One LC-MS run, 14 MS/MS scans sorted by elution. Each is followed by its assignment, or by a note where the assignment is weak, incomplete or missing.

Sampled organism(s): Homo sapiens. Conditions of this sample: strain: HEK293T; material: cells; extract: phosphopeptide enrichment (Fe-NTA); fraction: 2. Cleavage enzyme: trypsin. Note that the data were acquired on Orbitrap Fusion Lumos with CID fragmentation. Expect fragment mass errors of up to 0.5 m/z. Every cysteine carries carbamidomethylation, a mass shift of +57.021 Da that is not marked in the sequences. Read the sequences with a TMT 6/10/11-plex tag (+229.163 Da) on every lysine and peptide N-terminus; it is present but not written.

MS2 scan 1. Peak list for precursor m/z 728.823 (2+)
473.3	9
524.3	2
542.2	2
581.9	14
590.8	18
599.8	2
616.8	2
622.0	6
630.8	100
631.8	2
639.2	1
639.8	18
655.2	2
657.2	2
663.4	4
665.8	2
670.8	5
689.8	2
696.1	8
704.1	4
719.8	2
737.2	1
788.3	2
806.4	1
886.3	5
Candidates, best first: {"S(+79.97)RS(+79.97)PS(+79.97)PK": "90%"}
PTMs: phosphorylation on S1, phosphorylation on S3 and phosphorylation on S5; Bond coverage: 1 of 6
Peak labels:
| m/z | ion |
|---|---|
| 473.3 | y(2) |
| 542.2 | y(3)-H3PO4 |
| 719.8 | prec-H2O²⁺ |

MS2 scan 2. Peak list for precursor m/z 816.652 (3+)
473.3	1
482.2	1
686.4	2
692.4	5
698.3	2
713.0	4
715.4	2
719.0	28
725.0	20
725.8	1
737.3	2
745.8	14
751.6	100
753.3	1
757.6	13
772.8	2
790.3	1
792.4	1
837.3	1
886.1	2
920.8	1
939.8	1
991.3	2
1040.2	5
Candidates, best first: {"NS(+79.97)S(+79.97)PEDRYEEQERS(+79.97)PR": "80%"}
Peak labels:
| m/z | ion |
|---|---|
| 715.4 | y(10)²⁺ |
| 886.1 | y(13)²⁺ |
| 1040.2 | b(14)-H3PO4²⁺ |

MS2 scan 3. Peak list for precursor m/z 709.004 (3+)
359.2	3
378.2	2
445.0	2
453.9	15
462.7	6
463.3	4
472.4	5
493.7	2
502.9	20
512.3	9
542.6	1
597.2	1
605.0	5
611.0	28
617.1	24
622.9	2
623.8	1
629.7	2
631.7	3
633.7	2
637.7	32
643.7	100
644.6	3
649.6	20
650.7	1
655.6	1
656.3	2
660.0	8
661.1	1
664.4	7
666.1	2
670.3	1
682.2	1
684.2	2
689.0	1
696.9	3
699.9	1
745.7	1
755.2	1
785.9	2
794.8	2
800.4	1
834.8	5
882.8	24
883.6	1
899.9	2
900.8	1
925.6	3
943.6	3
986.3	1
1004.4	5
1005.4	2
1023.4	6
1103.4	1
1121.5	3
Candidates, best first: {"VKS(+79.97)ST(+79.97)PPRQS(+79.97)PSR": "35%", "VKS(+79.97)S(+79.97)TPPRQS(+79.97)PSR": "5%", "VKSS(+79.97)T(+79.97)PPRQS(+79.97)PSR": "5%"}
The fragments leave the site open.
Peak labels (first sequence):
| m/z | ion |
|---|---|
| 359.2 | y(3) |
| 1004.4 | y(8) |
| 502.9 | y(8)²⁺ |
| 1121.5 | b(5) |
| 493.7 | y(8)-H2O²⁺ |
| 1023.4 | b(5)-H3PO4 |
| 512.3 | b(5)-H3PO4²⁺ |
| 834.8 | b(10)-H3PO4²⁺ |
| 453.9 | y(8)-H3PO4²⁺ or y(7)²⁺ |
| 649.6 | b(7)-H2O²⁺ or b(7)-NH3²⁺ |
| 1005.4 | y(8) iso1 |

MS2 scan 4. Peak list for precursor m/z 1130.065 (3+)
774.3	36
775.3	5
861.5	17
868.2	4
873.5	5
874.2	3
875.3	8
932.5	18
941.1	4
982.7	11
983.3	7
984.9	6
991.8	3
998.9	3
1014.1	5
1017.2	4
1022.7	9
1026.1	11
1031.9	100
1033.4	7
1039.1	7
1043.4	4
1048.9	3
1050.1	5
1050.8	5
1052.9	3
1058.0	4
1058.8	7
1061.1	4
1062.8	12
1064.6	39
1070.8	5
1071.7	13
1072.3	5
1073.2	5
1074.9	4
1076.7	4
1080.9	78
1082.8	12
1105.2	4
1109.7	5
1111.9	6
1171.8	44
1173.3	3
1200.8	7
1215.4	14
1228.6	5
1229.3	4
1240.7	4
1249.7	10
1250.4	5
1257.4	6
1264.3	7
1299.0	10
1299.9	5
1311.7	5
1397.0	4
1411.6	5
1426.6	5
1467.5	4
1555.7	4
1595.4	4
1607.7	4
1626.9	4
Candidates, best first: {"HDYDDS(+79.97)S(+79.97)EEQS(+79.97)AEDSYEASPGSETQR": "80%", "HDY(+79.97)DDS(+79.97)SEEQS(+79.97)AEDSYEASPGSETQR": "5%"}
The fragments leave the site open.
Taxon: Homo sapiens
Peak labels (first sequence):
| m/z | ion |
|---|---|
| 774.3 | y(7) |
| 861.5 | y(8) |
| 932.5 | y(9) |
| 1426.6 | y(13) |
| 1555.7 | y(14) |
| 1026.1 | y(18)²⁺ |
| 1257.4 | y(21)²⁺ |
| 875.3 | b(5) |
| 1467.5 | b(9) |
| 1595.4 | b(10) |
| 1082.8 | b(15)²⁺ |
| 1607.7 | b(25)²⁺ |
| 1043.4 | y(10)-H2O |
| 1215.4 | b(18)-H3PO4²⁺ |
| 1299.0 | b(19)-H2O²⁺ |
| 775.3 | y(7) iso1 |

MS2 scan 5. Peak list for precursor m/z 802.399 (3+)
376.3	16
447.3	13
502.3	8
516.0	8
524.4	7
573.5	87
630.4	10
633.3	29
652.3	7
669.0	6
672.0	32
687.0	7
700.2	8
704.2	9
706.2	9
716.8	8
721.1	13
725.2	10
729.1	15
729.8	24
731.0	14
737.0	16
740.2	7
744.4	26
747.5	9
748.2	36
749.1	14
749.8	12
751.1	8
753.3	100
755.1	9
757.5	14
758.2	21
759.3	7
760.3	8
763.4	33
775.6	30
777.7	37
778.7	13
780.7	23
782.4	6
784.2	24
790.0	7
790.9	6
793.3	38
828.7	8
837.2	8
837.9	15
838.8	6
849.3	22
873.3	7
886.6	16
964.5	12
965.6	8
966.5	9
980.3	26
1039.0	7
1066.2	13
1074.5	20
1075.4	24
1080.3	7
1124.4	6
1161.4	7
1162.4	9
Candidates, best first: {"SVAGKEDNT(+79.97)DTDQEK via the M+1 peak": "80%"}
Peak labels:
| m/z | ion |
|---|---|
| 376.3 | y(1) |
| 633.3 | y(3) |
| 748.2 | y(4) |
| 849.3 | y(5) |
| 964.5 | y(6) |
| 516.0 | b(6)²⁺ |
| 721.1 | b(9)²⁺ |
| 828.7 | b(11)²⁺ |
| 886.6 | b(12)²⁺ |
| 524.4 | y(7)-H3PO4²⁺ |
| 1161.4 | y(8)-H3PO4 |
| 672.0 | b(9)-H3PO4²⁺ |
| 573.5 | b(7)²⁺ or y(7)²⁺ |
| 630.4 | y(8)²⁺ or b(8)²⁺ |
| 749.1 | y(4) iso1 |
| 965.6 | y(6) iso1 |

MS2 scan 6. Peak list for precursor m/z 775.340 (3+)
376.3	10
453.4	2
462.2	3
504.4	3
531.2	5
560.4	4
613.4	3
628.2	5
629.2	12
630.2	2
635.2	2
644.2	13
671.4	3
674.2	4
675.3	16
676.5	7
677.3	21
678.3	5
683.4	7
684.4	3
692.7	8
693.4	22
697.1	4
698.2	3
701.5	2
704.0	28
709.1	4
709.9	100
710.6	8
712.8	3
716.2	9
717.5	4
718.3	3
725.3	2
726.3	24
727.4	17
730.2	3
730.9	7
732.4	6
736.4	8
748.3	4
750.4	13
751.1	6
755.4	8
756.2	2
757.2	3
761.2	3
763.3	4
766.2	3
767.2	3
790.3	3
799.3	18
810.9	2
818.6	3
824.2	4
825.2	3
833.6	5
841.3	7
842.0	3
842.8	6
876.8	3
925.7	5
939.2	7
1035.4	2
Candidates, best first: {"S(+79.97)YS(+79.97)PDGKES(+79.97)PSDK": "65%", "S(+79.97)YS(+79.97)PDGKESPS(+79.97)DK": "30%"}
The fragments leave the site open.
Taxon: Homo sapiens
Peak labels (first sequence):
| m/z | ion |
|---|---|
| 376.3 | y(1) |
| 675.3 | y(4) |
| 693.4 | y(8)²⁺ |
| 799.3 | y(10)²⁺ |
| 824.2 | b(4) |
| 939.2 | b(5) |
| 677.3 | b(7)²⁺ |
| 750.4 | y(10)-H3PO4²⁺ |
| 462.2 | b(2)-H3PO4 |
| 629.2 | b(3)-H3PO4 |
| 726.3 | b(4)-H3PO4 |
| 841.3 | b(5)-H3PO4 |
| 630.2 | b(3)-H3PO4 iso1 |

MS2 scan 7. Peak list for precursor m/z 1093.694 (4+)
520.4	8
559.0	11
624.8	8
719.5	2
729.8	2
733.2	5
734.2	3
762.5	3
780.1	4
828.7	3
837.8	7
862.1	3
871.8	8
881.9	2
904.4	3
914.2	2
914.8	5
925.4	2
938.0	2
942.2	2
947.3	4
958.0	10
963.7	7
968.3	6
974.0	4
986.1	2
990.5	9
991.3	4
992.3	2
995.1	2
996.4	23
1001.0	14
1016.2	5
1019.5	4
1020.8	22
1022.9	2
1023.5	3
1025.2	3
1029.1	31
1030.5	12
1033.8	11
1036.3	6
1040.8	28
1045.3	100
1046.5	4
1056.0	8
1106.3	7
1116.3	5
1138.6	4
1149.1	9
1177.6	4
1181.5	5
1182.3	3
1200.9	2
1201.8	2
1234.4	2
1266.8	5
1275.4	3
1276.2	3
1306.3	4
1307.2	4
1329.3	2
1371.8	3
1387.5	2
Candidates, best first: no reliable match

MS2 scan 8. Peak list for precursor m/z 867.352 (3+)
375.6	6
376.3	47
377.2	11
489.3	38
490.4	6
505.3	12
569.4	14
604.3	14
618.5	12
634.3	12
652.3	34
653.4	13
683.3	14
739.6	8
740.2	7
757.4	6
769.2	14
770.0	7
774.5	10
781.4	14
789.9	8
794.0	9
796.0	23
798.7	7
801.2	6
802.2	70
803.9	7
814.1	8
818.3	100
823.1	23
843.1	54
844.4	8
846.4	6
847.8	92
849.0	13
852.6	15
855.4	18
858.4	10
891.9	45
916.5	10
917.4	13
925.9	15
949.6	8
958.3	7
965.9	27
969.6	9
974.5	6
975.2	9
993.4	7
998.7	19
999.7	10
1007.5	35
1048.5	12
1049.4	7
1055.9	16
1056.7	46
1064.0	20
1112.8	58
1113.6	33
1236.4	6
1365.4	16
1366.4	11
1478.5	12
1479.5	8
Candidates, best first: {"DNQES(+79.97)S(+79.97)DAELS(+79.97)SSEYIK": "65%", "DNQES(+79.97)S(+79.97)DAELSS(+79.97)SEYIK": "10%", "DNQES(+79.97)S(+79.97)DAELSSS(+79.97)EYIK": "10%"}
The fragments leave the site open.
Taxon: Homo sapiens
Peak labels (first sequence):
| m/z | ion |
|---|---|
| 376.3 | y(1) |
| 489.3 | y(2) |
| 652.3 | y(3) |
| 781.4 | y(4) |
| 618.5 | y(8)²⁺ |
| 1236.4 | b(8) |
| 1365.4 | b(9) |
| 1478.5 | b(10) |
| 739.6 | b(10)²⁺ |
| 823.1 | b(11)²⁺ |
| 975.2 | b(14)²⁺ |
| 1056.7 | b(15)²⁺ |
| 1112.8 | b(16)²⁺ |
| 958.3 | y(14)-H3PO4²⁺ |
| 774.5 | b(11)-H3PO4²⁺ |
| 818.3 | b(12)-H3PO4²⁺ |
| 925.9 | b(14)-H3PO4²⁺ |
| 965.9 | b(14)-H2O²⁺ |
| 1064.0 | b(16)-H3PO4²⁺ |
| 569.4 | y(8)-H3PO4²⁺ or b(3)-H2O |
| 683.3 | b(9)²⁺ or y(9)²⁺ |
| 1007.5 | y(14)²⁺ or b(15)-H3PO4²⁺ |
| 377.2 | y(1) iso1 |
| 490.4 | y(2) iso1 |
| 653.4 | y(3) iso1 |
| 1366.4 | b(9) iso1 |
| 1479.5 | b(10) iso1 |

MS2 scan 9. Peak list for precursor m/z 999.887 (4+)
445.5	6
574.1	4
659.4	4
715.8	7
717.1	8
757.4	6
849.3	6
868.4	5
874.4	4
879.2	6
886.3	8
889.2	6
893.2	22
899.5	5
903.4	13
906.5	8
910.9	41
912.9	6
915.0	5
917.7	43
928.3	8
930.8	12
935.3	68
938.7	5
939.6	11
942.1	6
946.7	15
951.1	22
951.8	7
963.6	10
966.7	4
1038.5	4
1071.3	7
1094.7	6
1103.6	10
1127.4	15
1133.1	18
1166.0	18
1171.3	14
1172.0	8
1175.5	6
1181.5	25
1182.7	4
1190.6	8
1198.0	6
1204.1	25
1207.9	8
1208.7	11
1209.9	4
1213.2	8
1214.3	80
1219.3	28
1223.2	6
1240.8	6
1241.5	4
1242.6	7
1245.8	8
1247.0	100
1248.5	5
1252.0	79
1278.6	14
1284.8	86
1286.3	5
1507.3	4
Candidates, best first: {"TRDDGDEEGLLT(+79.97)HS(+79.97)EEELEHS(+79.97)QDTDADDGALQ": "45%", "TRDDGDEEGLLT(+79.97)HS(+79.97)EEELEHSQDT(+79.97)DADDGALQ": "30%", "TRDDGDEEGLLT(+79.97)HSEEELEHS(+79.97)QDT(+79.97)DADDGALQ": "5%"}
The fragments leave the site open.
Peak labels (first sequence):
| m/z | ion |
|---|---|
| 659.4 | b(10)²⁺ |
| 715.8 | b(11)²⁺ |
| 1208.7 | b(18)²⁺ |
| 1127.4 | b(26)³⁺ |
| 1204.1 | b(28)³⁺ |
| 903.4 | y(16)-H2O²⁺ |
| 928.3 | y(17)-H3PO4²⁺ |
| 1038.5 | b(16)-H3PO4²⁺ |
| 917.7 | b(21)-H3PO4³⁺ |

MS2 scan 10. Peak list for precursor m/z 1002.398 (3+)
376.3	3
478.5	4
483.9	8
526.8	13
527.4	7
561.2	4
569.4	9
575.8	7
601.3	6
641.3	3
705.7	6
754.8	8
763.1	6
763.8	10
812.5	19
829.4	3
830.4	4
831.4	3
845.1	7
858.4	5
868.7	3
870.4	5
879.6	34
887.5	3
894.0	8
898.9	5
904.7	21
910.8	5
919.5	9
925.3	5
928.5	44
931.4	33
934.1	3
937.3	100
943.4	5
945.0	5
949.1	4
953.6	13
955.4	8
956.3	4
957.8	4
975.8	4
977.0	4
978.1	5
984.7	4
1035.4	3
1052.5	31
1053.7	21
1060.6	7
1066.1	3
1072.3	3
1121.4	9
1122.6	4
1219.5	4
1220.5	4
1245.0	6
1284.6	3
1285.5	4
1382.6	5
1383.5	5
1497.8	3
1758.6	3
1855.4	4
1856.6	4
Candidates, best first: {"NRS(+79.97)PSDS(+79.97)DMEDYS(+79.97)PPPSLSEVAR": "70%", "NRS(+79.97)PS(+79.97)DSDMEDYS(+79.97)PPPSLSEVAR": "20%", "NRSPS(+79.97)DS(+79.97)DMEDYS(+79.97)PPPSLSEVAR": "5%"}
The fragments leave the site open.
Taxon: Homo sapiens
Peak labels (first sequence):
| m/z | ion |
|---|---|
| 858.4 | y(8) |
| 955.4 | y(9) |
| 1052.5 | y(10) |
| 526.8 | y(10)²⁺ |
| 1219.5 | y(11) |
| 1382.6 | y(12) |
| 1497.8 | y(13) |
| 879.6 | y(15)²⁺ |
| 937.3 | y(16)²⁺ |
| 483.9 | b(6)²⁺ |
| 754.8 | b(10)²⁺ |
| 812.5 | b(11)²⁺ |
| 894.0 | b(12)²⁺ |
| 601.3 | y(11)-H2O²⁺ |
| 1284.6 | y(12)-H3PO4 |
| 830.4 | y(15)-H3PO4²⁺ |
| 870.4 | y(15)-H2O²⁺ |
| 569.4 | b(3)-H3PO4 |
| 1035.4 | b(7)-H3PO4 |
| 575.8 | b(8)-H3PO4²⁺ |
| 641.3 | b(9)-H3PO4²⁺ |
| 705.7 | b(10)-H3PO4²⁺ |
| 763.8 | b(11)-H3PO4²⁺ |
| 845.1 | b(12)-H3PO4²⁺ |
| 928.5 | b(13)-H3PO4²⁺ |
| 1121.4 | y(19)²⁺ or y(20)-H3PO4²⁺ |
| 956.3 | y(9) iso1 |
| 1383.5 | y(12) iso1 |

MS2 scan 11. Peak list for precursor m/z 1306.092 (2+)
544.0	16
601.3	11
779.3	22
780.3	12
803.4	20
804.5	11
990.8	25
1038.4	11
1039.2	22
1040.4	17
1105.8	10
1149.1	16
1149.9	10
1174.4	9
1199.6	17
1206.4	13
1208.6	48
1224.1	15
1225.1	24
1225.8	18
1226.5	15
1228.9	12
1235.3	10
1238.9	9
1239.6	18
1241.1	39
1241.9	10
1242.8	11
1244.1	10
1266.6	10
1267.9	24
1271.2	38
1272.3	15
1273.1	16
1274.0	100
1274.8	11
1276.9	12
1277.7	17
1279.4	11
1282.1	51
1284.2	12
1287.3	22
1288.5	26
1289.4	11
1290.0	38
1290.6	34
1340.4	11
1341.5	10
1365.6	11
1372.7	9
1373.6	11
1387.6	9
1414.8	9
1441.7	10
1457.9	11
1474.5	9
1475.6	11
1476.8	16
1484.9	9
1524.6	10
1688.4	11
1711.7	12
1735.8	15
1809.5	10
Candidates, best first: {"YLSADSGDADDS(+79.97)DADLGSAVK via the M+1 peak": "45%", "YLSADSGDADDSDADLGS(+79.97)AVK via the M+1 peak": "5%"}
The fragments leave the site open.
Peak labels (first sequence):
| m/z | ion |
|---|---|
| 803.4 | y(6) |
| 1271.2 | y(10) |
| 779.3 | b(5) |
| 1038.4 | b(8) |
| 1288.5 | y(11)-H3PO4 |
| 1474.5 | y(13)-H3PO4 |
| 1206.4 | b(10)-H2O |
| 780.3 | b(5) iso1 |
| 804.5 | y(6) iso1 |
| 1272.3 | y(10) iso1 |
| 1289.4 | y(11)-H3PO4 iso1 |

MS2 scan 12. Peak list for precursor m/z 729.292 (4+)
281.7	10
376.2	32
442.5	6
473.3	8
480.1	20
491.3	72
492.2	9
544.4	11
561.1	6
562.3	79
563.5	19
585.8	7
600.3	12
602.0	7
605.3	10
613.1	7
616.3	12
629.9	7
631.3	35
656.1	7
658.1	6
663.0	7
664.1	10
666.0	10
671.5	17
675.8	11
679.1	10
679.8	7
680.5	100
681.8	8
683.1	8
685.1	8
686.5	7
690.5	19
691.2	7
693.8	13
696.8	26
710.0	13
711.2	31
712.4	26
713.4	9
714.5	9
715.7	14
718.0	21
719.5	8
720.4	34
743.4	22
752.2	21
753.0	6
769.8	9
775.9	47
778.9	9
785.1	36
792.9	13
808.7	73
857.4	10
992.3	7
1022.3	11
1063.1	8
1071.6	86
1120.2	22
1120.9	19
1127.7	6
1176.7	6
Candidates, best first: {"LVYEEES(+79.97)S(+79.97)EEES(+79.97)DDEIADK": "85%", "LVY(+79.97)EEES(+79.97)SEEES(+79.97)DDEIADK": "5%", "LVY(+79.97)EEESS(+79.97)EEES(+79.97)DDEIADK": "5%"}
The fragments leave the site open.
PTMs: phosphorylation on S7, phosphorylation on S8 and phosphorylation on S12; Bond coverage: 8 of 18; Taxon: Homo sapiens
Peak labels (first sequence):
| m/z | ion |
|---|---|
| 376.2 | y(1) |
| 491.3 | y(2) |
| 562.3 | y(3) |
| 281.7 | y(3)²⁺ |
| 666.0 | y(9)²⁺ |
| 442.5 | b(2) |
| 605.3 | b(3) |
| 992.3 | b(6) |
| 792.9 | b(10)²⁺ |
| 857.4 | b(11)²⁺ |
| 473.3 | y(2)-H2O |
| 544.4 | y(3)-H2O |
| 679.1 | b(9)-H3PO4²⁺ |
| 1071.6 | b(15)-H3PO4²⁺ |
| 492.2 | y(2) iso1 |

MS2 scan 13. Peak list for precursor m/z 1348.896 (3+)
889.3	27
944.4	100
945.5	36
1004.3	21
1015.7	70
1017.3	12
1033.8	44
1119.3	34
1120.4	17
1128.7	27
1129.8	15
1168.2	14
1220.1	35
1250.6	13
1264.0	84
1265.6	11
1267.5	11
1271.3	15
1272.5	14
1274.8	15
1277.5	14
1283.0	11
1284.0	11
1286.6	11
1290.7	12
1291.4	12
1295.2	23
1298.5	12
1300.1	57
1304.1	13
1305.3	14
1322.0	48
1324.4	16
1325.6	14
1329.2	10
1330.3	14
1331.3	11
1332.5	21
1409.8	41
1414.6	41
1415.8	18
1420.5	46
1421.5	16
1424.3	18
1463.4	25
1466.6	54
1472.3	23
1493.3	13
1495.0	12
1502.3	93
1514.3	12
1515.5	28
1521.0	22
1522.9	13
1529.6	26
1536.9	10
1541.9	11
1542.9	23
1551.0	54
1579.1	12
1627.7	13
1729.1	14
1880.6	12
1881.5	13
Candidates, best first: {"ASQEEDDDADDFES(+79.97)DYEEESYHLAPEEVNK via the M+1 peak": "70%", "ASQEEDDDADDFESDYEEES(+79.97)YHLAPEEVNK via the M+1 peak": "15%"}
The fragments leave the site open.
Taxon: Homo sapiens
Peak labels (first sequence):
| m/z | ion |
|---|---|
| 944.4 | y(6) |
| 1015.7 | y(7) |
| 1128.7 | y(8) |
| 1265.6 | y(9) |
| 1033.8 | y(15)²⁺ |
| 1463.4 | y(22)²⁺ |
| 1521.0 | y(23)²⁺ |
| 889.3 | b(6) |
| 1004.3 | b(7) |
| 1119.3 | b(8) |
| 1305.3 | b(10) |
| 1420.5 | b(11) |
| 1551.0 | b(24)²⁺ |
| 1627.7 | y(12)-NH3 |
| 1880.6 | b(15)-H3PO4 |
| 1409.8 | b(22)-H3PO4²⁺ |
| 1515.5 | y(11) or b(23)²⁺ |
| 945.5 | y(6) iso1 |
| 1120.4 | b(8) iso1 |
| 1129.8 | y(8) iso1 |
| 1421.5 | b(11) iso1 |
| 1881.5 | b(15)-H3PO4 iso1 |

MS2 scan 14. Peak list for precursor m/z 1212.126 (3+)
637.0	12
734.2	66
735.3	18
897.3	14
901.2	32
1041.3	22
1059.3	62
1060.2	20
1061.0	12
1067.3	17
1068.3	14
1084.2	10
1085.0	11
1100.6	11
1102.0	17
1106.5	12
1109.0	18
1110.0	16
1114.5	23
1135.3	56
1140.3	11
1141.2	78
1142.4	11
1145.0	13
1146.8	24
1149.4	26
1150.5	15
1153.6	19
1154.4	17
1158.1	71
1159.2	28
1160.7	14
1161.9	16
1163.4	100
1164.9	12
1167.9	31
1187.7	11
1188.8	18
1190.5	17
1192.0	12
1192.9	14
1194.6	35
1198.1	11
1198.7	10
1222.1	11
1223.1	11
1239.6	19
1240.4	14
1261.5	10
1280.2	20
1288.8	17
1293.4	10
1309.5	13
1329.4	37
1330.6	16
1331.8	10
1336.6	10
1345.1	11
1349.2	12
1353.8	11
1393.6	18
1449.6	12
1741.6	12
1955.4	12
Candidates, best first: {"S(+79.97)PESDLEDFS(+79.97)DETNTENLYGTS(+79.97)PPS(+79.97)TPR": "25%", "SPES(+79.97)DLEDFSDET(+79.97)NTENLYGTS(+79.97)PPS(+79.97)TPR": "15%", "SPES(+79.97)DLEDFS(+79.97)DETNTENLYGTS(+79.97)PPST(+79.97)PR": "15%", "SPES(+79.97)DLEDFSDETNT(+79.97)ENLYGTS(+79.97)PPS(+79.97)TPR": "10%"}
The fragments leave the site open.
Peak labels (first sequence):
| m/z | ion |
|---|---|
| 637.0 | y(5) |
| 734.2 | y(6) |
| 901.2 | y(7) |
| 1059.3 | y(9) |
| 1222.1 | y(10) |
| 1449.6 | y(12) |
| 897.3 | y(15)²⁺ |
| 1153.6 | y(19)²⁺ |
| 1349.2 | y(22)²⁺ |
| 1067.3 | b(7) |
| 1329.4 | b(9) |
| 1288.8 | b(19)²⁺ |
| 1041.3 | y(9)-H2O |
| 1141.2 | b(17)-H2O²⁺ |
| 1158.1 | b(18)-H3PO4²⁺ |
| 1198.1 | b(18)-H2O²⁺ |
| 1239.6 | b(19)-H3PO4²⁺ |
| 735.3 | y(6) iso1 |
| 1060.2 | y(9) iso1 |
| 1068.3 | b(7) iso1 |